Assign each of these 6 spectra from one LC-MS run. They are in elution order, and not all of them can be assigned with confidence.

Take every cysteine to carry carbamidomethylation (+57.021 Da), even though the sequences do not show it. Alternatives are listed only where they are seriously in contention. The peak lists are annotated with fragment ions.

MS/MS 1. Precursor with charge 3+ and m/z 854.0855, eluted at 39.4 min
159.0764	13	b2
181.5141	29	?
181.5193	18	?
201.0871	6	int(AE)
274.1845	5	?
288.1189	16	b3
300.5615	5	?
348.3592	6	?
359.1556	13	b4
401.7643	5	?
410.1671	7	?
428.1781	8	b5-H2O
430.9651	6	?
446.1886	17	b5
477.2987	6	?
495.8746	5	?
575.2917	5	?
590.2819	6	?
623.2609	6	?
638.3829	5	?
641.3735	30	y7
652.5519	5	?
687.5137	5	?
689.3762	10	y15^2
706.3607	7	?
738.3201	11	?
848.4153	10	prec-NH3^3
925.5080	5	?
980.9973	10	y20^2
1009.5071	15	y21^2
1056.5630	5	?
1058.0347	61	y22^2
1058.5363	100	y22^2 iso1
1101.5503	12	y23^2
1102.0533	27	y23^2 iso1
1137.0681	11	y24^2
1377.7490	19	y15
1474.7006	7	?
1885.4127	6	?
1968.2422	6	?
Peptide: SAEASPGPGEYHPPVVTAGDPAGAGLR (90%)
Modified residues: none
Matched intensity: 69%
Backbone bonds with an ion: 8 of 26
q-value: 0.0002
Protein match: Uncharacterized protein (CHLRE_09g415650v5, A0A2K3DFZ1)

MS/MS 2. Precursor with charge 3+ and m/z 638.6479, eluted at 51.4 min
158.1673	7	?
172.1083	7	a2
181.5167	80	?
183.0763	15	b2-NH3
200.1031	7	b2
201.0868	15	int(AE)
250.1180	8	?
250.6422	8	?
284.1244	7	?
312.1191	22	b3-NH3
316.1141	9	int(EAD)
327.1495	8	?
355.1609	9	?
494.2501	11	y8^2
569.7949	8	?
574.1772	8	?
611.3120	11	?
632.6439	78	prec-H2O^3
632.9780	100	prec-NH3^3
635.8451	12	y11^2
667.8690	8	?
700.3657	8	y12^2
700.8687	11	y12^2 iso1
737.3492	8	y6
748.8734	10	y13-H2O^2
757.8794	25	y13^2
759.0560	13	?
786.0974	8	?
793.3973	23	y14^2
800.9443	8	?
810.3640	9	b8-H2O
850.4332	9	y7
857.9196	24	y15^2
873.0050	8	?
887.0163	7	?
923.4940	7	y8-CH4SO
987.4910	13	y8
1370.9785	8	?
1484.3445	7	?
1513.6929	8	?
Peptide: QAEADEALVHIQDSM(+15.99)LK (99%)
Modified residues: oxidation on M15
Matched intensity: 65%
Backbone bonds with an ion: 8 of 16
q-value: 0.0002

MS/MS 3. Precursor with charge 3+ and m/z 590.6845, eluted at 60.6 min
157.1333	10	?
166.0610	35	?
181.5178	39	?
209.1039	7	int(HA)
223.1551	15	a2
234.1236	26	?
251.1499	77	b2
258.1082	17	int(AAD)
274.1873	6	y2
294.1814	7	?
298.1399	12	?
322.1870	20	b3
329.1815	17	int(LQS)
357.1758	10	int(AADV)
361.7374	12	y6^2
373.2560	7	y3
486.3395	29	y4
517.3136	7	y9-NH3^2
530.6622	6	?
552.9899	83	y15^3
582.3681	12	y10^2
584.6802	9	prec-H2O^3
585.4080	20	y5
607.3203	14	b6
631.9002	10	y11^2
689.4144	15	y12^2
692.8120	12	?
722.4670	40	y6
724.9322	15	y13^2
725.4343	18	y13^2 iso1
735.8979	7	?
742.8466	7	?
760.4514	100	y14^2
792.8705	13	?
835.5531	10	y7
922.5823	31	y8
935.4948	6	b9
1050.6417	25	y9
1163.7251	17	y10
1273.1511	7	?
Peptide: IHAADVLQSLHVLVVR (99%)
Modified residues: none
Matched intensity: 78%
Backbone bonds with an ion: 14 of 15
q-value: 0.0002
Protein match: Phosphodiesterase (CHLRE_07g342350v5, A0A2K3DKM3)

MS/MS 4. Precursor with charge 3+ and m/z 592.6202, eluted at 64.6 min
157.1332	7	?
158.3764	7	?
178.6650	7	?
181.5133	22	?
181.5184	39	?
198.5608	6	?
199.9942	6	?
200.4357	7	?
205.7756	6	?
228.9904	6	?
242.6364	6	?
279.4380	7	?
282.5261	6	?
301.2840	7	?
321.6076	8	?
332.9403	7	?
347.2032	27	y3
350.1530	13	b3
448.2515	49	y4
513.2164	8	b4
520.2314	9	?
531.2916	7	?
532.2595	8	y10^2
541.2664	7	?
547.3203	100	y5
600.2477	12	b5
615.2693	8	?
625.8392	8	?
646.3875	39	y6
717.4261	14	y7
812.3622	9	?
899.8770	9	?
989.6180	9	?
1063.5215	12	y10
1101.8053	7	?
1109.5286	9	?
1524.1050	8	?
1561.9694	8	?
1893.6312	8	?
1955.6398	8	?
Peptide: MAFYSIADCAVVTATR (99%)
Modified residues: only the fixed ones
Matched intensity: 51%
Backbone bonds with an ion: 9 of 15
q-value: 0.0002
Protein match: Uncharacterized protein (CHLRE_06g278221v5, A0A2K3DP79)

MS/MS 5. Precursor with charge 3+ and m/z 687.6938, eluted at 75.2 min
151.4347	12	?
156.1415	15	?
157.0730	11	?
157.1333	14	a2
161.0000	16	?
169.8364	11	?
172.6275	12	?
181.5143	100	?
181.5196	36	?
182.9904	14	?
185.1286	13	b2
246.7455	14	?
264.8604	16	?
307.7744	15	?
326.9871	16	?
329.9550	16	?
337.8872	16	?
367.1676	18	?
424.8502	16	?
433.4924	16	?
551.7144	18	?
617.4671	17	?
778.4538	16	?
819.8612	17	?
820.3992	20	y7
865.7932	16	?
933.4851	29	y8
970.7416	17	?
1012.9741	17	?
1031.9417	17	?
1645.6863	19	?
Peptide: ALAASVSALQSELQSELDTK (60%)

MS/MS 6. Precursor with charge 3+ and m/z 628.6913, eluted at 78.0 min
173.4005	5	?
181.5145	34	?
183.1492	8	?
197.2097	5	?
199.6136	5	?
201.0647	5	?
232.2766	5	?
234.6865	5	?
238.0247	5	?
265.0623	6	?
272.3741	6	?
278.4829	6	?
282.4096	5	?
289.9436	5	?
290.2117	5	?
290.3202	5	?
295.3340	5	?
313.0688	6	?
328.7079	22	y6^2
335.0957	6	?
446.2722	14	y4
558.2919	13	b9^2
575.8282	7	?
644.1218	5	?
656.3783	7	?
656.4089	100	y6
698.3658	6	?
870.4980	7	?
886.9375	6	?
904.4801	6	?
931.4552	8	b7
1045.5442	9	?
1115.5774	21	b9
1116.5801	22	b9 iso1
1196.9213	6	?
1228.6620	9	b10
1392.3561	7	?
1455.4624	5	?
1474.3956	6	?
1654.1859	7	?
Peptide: YKLYDTFLAIPIGLTR (90%)
Modified residues: none
Matched intensity: 49%
Backbone bonds with an ion: 4 of 15
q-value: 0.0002

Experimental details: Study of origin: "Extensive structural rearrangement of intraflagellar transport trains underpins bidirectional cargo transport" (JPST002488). Organism(s): Chlamydomonas reinhardtii. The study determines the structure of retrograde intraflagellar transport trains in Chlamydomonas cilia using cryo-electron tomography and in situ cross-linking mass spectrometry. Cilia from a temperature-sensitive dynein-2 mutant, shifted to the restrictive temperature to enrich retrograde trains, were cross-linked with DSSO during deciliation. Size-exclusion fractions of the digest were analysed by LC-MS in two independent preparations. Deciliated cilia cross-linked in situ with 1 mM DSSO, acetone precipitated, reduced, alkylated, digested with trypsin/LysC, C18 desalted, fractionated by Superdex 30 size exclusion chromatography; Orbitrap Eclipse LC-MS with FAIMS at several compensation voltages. The sample: strain: CC-4422 (dhc1b-3, mt+); genotype: dhc1b-3 temperature-sensitive dynein-2 heavy chain mutant; material: cilia; treatment: 34 °C for 10 hours, in situ DSSO cross-linking; medium: Tris-acetate-phosphate (TAP); extract: DSSO cross-linked peptides, size exclusion chromatography fraction; fraction: SEC C4. Proteins were proteolysed with trypsin. Instrument = Orbitrap Eclipse.